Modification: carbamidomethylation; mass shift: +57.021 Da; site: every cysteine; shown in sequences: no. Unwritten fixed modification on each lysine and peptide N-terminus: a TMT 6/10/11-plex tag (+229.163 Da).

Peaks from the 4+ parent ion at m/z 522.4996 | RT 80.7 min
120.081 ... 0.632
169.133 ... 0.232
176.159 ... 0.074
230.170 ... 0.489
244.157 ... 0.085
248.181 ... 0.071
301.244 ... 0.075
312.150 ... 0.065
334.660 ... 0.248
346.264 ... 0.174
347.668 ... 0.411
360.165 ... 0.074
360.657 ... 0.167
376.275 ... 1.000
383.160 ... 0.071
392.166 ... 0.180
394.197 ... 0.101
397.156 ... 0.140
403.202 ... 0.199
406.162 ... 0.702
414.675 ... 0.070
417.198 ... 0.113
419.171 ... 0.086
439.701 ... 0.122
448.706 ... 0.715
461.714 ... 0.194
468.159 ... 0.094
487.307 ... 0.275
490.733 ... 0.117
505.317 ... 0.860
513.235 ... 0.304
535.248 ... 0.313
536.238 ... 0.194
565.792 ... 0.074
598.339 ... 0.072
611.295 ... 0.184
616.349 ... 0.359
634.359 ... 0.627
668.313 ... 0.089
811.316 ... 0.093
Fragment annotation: nothing assigned
Shortlist: no peptide assigned
Precursor neutral mass: 2085.969 Da

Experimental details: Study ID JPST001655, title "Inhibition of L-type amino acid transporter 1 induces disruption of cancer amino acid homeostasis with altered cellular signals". Source species: Homo sapiens. Experimental condition: material: biliary tract cancer cells; strain: KKU-213; time: 30 min; extract: Fe(III)-IMAC phosphopeptide enrichment. Enzyme used for proteolysis: trypsin. Instrument used: Q Exactive.